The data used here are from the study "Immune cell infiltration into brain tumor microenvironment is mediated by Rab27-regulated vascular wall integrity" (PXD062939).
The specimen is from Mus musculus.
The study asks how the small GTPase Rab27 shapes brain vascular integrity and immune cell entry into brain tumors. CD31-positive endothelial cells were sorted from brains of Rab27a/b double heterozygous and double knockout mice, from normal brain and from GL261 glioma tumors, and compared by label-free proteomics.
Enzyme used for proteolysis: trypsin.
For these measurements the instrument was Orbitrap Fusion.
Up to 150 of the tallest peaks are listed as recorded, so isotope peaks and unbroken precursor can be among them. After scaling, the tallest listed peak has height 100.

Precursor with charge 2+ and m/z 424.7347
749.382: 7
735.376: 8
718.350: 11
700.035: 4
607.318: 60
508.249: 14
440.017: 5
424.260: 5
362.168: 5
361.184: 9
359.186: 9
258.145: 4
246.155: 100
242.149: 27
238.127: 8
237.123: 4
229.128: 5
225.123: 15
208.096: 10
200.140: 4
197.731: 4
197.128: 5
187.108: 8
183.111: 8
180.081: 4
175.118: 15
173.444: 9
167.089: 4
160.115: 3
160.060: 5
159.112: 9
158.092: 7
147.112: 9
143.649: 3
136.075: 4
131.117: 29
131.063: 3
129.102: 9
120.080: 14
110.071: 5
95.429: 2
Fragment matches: 175.118 is y(1) | 246.155 is y(2) | 361.184 is y(3) | 508.249 is y(4) | 607.318 is y(5) | 735.376 is y(6) | 242.149 is b(2) | 158.092 is y(1)-17 | 229.128 is y(2)-17 | 718.350 is y(6)-17 | 359.186 is y(6)-18^2+ | 225.123 is b(2)-17 | 362.168 is internal-VFD | 120.080 is imm(F)
Interpretation: LQVFDAR
Probability: 99%
Close rivals: n/a
Modifications: none; Theoretical neutral mass: 847.4552 Da; Mass error: -0.4 ppm; Observed mass: 847.455 Da; Order not shown by the fragments: none